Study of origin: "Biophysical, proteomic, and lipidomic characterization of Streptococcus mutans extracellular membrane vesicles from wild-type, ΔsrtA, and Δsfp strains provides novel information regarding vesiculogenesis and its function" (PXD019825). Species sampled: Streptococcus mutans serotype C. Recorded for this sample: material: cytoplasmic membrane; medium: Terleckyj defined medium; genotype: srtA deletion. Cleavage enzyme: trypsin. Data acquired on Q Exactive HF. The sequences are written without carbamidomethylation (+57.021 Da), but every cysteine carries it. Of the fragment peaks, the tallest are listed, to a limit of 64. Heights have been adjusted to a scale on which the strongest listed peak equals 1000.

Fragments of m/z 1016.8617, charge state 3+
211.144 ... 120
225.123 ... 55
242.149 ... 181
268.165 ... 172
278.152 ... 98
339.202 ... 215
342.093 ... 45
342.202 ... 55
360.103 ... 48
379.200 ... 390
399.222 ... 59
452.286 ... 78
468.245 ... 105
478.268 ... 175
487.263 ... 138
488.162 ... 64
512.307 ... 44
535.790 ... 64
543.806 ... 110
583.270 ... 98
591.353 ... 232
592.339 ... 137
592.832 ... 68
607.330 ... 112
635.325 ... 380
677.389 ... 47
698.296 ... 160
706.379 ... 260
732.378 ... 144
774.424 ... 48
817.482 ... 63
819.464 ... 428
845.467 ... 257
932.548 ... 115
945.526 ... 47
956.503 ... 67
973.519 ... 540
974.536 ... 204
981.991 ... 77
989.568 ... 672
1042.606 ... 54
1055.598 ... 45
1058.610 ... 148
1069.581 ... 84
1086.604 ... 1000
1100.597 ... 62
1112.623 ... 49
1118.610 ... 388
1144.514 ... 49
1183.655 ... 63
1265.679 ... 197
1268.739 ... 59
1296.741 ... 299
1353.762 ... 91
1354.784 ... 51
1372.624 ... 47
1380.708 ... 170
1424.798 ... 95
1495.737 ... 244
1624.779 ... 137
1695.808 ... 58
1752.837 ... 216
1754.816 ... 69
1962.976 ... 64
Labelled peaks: b10 at 1086.60, y9 at 989.57, b9 at 973.52, y7 at 819.46, y3 at 379.20, y10 at 1118.61, b6 at 635.33, b12 at 1296.74, y6 at 706.38, b8 at 845.47, y13 at 1495.74, y5 at 591.35, y16 at 1752.84, internal-PIQ at 339.20, y11 at 1265.68, b2 at 242.15, y4 at 478.27, internal-PIG at 268.17, y12 at 1380.71, a10 at 1058.61, b7 at 732.38, b9²⁺ at 487.26, y14 at 1624.78, internal-PI at 211.14, y8 at 932.55, a6 at 607.33, b10²⁺ at 543.81, internal-PIGAE at 468.25, y2 at 278.15, internal-PIGAED at 583.27, b14 at 1424.80, b13 at 1353.76, b10-NH3 at 1069.58, internal-PIQL at 452.29, y18²⁺ at 981.99, y18 at 1962.98, b11 at 1183.66, y10-H2O at 1100.60, a12 at 1268.74, internal-GIID at 399.22, y15 at 1695.81, internal-IID at 342.20, b2-NH3 at 225.12, internal-EDD at 360.10, b13²⁺ at 677.39, a9 at 945.53, internal-EDD-H2O at 342.09
Proposed peptide: LQANAHPIQLPIGAEDDFEGIIDLVTMK, 99%
Modified residues: none
Formula: C136H218N34O43S
Calculated mass: 3047.5638 Da
Precursor error: -0.2 ppm
Intensity explained: 87%
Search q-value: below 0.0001
From protein: Elongation factor G (fusA, Q8DVV4)
Location: 155-182
Organism: Streptococcus mutans
Precursor neutral mass: 3047.563 Da
Residues whose order the peaks leave open: L1-Q2, A3-H6, M27-K28